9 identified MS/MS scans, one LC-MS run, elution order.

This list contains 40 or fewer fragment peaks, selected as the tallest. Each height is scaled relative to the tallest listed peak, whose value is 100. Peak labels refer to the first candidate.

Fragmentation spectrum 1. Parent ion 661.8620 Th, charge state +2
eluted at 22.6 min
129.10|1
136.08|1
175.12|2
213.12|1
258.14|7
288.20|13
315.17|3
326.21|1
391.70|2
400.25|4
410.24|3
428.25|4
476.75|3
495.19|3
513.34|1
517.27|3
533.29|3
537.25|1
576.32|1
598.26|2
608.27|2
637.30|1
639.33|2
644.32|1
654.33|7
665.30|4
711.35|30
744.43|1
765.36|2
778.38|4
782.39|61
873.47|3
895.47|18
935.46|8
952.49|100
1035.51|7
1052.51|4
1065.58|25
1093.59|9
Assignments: 175.12 = y(1) +R; 288.20 = y(2) +L; 517.27 = y(4) +ND; 654.33 = y(5) +H; 711.35 = y(6) +G; 782.39 = y(7) +A; 391.70 = y(7)++; 895.47 = y(8) +I; 952.49 = y(9) +G; 476.75 = y(9)++; 1065.58 = y(10) +L; 533.29 = y(10)++; 258.14 = b(3) +SGL; 428.25 = b(5) +LG; 1035.51 = b(11); 637.30 = y(5)-NH3; 765.36 = y(7)-NH3; 935.46 = y(9)-NH3; 410.24 = b(5)-H2O; 400.25 = a(5)
Leading candidate: SGLLGIAGHNDLR
Assignment confidence: 0.99
Lower-ranked matches: none in contention
PTMs: none
Intensity explained: 86%
Cleavages seen: 9 of 12
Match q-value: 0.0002
Order not shown by the fragments: S1-L3, N10-D11

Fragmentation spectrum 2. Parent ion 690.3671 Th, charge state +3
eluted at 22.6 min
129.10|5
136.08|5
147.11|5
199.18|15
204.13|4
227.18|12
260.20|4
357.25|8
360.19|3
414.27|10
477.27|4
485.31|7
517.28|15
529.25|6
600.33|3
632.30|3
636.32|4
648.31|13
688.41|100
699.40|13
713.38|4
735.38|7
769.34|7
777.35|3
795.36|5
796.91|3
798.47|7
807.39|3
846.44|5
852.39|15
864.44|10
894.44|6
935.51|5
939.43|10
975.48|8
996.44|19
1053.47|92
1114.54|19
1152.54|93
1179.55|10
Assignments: 147.11 = y(1) +K; 204.13 = y(2) +G; 414.27 = y(4) +PI; 485.31 = y(5) +A; 600.33 = y(6) +D; 699.40 = y(7) +V; 798.47 = y(8) +V; 796.91 = y(15)++; 846.44 = y(16)++ +V; 477.27 = b(4); 636.32 = b(11)++; 735.38 = b(13)++ +VV; 129.10 = y(1)-H2O; 360.19 = b(3)-H2O; 136.08 = immonium Y
Leading candidate: ITYVDKEGVEHVVDAPIGK
Assignment confidence: 0.90
Lower-ranked matches: none in contention
PTMs: none
Intensity explained: 15%
Cleavages seen: 9 of 18
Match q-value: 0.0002
Order not shown by the fragments: I1-Y3, D5-H11, P16-I17

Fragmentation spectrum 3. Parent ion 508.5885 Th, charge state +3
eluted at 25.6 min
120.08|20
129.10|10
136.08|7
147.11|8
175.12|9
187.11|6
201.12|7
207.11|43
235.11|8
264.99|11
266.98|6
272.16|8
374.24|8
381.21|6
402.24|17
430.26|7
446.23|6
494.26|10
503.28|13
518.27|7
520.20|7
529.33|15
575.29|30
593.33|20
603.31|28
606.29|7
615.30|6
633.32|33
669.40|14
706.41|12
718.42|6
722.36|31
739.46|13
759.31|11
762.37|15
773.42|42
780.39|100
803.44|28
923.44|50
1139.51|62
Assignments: 147.11 = y(1) +K; 381.21 = y(3) +FS; 518.27 = y(4) +H; 575.29 = y(5) +G; 722.36 = y(6) +F; 923.44 = y(8) +SN; 1139.51 = y(10) +SE; 272.16 = b(3) +TGL; 129.10 = y(1)-H2O; 120.08 = immonium F
Leading candidate: TGLISESNFGHFSK
Assignment confidence: 0.99
Lower-ranked matches: none in contention
PTMs: none
Intensity explained: 31%
Cleavages seen: 8 of 13
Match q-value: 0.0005
Order not shown by the fragments: T1-L3, S5-E6, S7-N8, F12-S13

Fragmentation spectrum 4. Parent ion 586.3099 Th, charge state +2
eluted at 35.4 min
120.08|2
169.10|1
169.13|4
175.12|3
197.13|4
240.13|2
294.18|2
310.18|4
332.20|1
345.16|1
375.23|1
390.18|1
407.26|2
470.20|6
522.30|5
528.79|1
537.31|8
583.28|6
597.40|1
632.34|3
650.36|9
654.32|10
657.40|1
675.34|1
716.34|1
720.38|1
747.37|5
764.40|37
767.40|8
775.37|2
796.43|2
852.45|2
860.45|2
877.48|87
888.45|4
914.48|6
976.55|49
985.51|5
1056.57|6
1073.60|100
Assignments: 470.20 = y(3) +C[Carbamidomethyl]YK; 583.28 = y(4) +L; 654.32 = y(5) +A; 767.40 = y(6) +I; 914.48 = y(7) +F; 985.51 = y(8) +A; 169.10 = b(2)-H2O; 240.13 = b(3)-H2O; 120.08 = immonium F
Leading candidate: VSAFIALC[Carbamidomethyl]YK
Assignment confidence: 0.90
Lower-ranked matches: none in contention
PTMs: carbamidomethylation on C8
Intensity explained: 12%
Cleavages seen: 6 of 9
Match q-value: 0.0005
Order not shown by the fragments: V1-S2, C8-K10

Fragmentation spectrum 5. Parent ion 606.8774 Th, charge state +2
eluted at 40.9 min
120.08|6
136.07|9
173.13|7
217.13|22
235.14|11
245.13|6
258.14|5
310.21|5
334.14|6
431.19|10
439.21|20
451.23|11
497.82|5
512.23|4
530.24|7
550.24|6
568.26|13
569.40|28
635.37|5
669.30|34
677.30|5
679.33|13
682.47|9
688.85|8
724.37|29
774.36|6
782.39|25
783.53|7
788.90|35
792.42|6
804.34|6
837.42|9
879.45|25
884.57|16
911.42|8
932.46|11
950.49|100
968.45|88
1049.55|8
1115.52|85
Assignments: 569.40 = y(5); 783.53 = y(7) +TL; 884.57 = y(8) +T; 497.82 = y(9)-H2O++; 173.13 = a(2)
Leading candidate: SLQTTLPLVLK
Assignment confidence: 0.90
Lower-ranked matches: none in contention
PTMs: none
Intensity explained: 9%
Cleavages seen: 3 of 10
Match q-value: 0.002
Order not shown by the fragments: S1-Q3, T5-L6, P7-K11

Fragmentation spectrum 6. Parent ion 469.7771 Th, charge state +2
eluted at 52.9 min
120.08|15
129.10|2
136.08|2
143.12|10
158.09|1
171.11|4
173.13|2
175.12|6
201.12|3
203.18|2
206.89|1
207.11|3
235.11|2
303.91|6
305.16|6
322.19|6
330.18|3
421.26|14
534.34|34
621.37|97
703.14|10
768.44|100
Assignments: 175.12 = y(1) +R; 322.19 = y(2) +F; 421.26 = y(3) +V; 534.34 = y(4) +L; 621.37 = y(5) +S; 768.44 = y(6) +F; 171.11 = b(2) +GL; 158.09 = y(1)-NH3; 305.16 = y(2)-NH3; 143.12 = a(2); 173.13 = int(SL-CO); 201.12 = int(SL); 207.11 = int(FS-CO); 235.11 = int(FS); 120.08 = immonium F
Leading candidate: GLFSLVFR
Assignment confidence: 0.99
Lower-ranked matches: none in contention
PTMs: none
Intensity explained: 92%
Cleavages seen: 6 of 7
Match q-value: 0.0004
Order not shown by the fragments: G1-L2

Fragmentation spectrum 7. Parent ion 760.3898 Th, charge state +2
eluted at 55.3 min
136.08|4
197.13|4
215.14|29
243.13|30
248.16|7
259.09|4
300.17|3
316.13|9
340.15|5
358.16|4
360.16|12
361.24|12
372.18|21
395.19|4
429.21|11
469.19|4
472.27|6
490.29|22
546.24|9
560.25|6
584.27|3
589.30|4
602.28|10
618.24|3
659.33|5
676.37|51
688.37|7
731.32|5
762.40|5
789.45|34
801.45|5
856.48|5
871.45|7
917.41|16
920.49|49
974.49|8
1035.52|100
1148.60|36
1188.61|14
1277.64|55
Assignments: 248.16 = y(2) +TK; 361.24 = y(3) +I; 490.29 = y(4) +E; 676.37 = y(5) +W; 789.45 = y(6) +L; 920.49 = y(7) +M; 1035.52 = y(8) +D; 1148.60 = y(9) +I; 1277.64 = y(10) +E; 243.13 = b(2) +LE; 372.18 = b(3) +E; 731.32 = b(6) +IDM; 472.27 = y(4)-H2O; 659.33 = y(5)-NH3; 215.14 = a(2); 259.09 = int(EE); 300.17 = int(LW); 316.13 = int(WE); 340.15 = int(EID-H2O); 358.16 = int(EID); 360.16 = int(IDM); 429.21 = int(LWE); 546.24 = int(DMLW); 560.25 = int(MLWE)
Leading candidate: LEEIDMLWEITK
Assignment confidence: 0.99
Lower-ranked matches: none in contention
PTMs: none
Intensity explained: 84%
Cleavages seen: 9 of 11
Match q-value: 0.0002
Order not shown by the fragments: L1-E2, T11-K12

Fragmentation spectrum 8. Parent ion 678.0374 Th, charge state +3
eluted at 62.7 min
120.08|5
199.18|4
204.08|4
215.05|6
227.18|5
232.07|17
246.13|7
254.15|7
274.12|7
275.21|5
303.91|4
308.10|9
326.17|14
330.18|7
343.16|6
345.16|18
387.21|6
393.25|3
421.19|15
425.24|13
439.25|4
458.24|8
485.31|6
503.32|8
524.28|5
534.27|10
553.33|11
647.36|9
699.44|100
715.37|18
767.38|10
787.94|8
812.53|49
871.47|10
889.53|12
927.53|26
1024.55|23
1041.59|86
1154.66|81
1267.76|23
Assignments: 275.21 = y(2) +KK; 503.32 = y(4) +EV; 699.44 = y(6) +PV; 812.53 = y(7) +L; 1041.59 = y(9) +ND; 1267.76 = y(11) +LL; 787.94 = y(13)++ +FC[Carbamidomethyl]; 232.07 = b(2) +AC[Carbamidomethyl]; 345.16 = b(3) +L; 458.24 = b(4) +L; 485.31 = y(4)-H2O; 204.08 = a(2); 199.18 = int(LL-CO); 227.18 = int(LL); 246.13 = int(C[Carbamidomethyl]L-CO); 274.12 = int(C[Carbamidomethyl]L); 308.10 = int(FC[Carbamidomethyl]); 326.17 = int(DLP); 343.16 = int(LND); 387.21 = int(C[Carbamidomethyl]LL); 421.19 = int(LFC[Carbamidomethyl]); 425.24 = int(DLPV); 439.25 = int(LPVE); 553.33 = int(PVEVK); 120.08 = immonium F
Leading candidate: AC[Carbamidomethyl]LLFC[Carbamidomethyl]LLNDLPVEVKK
Assignment confidence: 0.99
Lower-ranked matches: none in contention
PTMs: carbamidomethylation on C2 and carbamidomethylation on C6
Intensity explained: 66%
Cleavages seen: 9 of 16
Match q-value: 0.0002
Order not shown by the fragments: A1-C2, F5-C6, N9-D10, P12-V13, E14-V15

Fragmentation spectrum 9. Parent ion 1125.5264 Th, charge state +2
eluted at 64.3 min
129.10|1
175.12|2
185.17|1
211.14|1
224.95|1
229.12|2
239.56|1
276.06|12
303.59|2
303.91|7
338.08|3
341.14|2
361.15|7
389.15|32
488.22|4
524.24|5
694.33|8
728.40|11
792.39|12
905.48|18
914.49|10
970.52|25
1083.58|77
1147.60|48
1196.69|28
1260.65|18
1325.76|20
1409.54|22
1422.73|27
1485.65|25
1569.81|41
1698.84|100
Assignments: 175.12 = y(1) +R; 792.39 = y(6); 905.48 = y(7) +I; 1147.60 = y(9) +LE; 276.06 = b(2) +C[Carbamidomethyl]D; 389.15 = b(3) +I; 488.22 = b(4) +V; 728.40 = y(6)-CH4SO; 970.52 = y(8)-CH4SO; 1196.69 = y(10)-CH4SO; 1569.81 = y(13)-CH4SO; 1698.84 = y(14)-CH4SO; 361.15 = a(3)
Leading candidate: C[Carbamidomethyl]DIVEDEEILEIVEM[Oxidation]EIR
Assignment confidence: 0.90
Lower-ranked matches: none in contention
PTMs: carbamidomethylation on C1 and oxidation on M15
Intensity explained: 59%
Cleavages seen: 7 of 17
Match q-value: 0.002
Order not shown by the fragments: C1-D2, E5-I9, L10-E11, V13-I17

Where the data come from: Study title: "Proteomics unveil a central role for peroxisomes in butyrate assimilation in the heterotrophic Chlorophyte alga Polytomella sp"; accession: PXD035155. Organism of origin: Polytomella sp. SAG 198.80. The sample: strain: SAG 198.80; material: cells; medium: HAP medium with acetate (1 gC/L); time: exponential growth phase. The proteins were cleaved with trypsin. Measured on Q Exactive HF.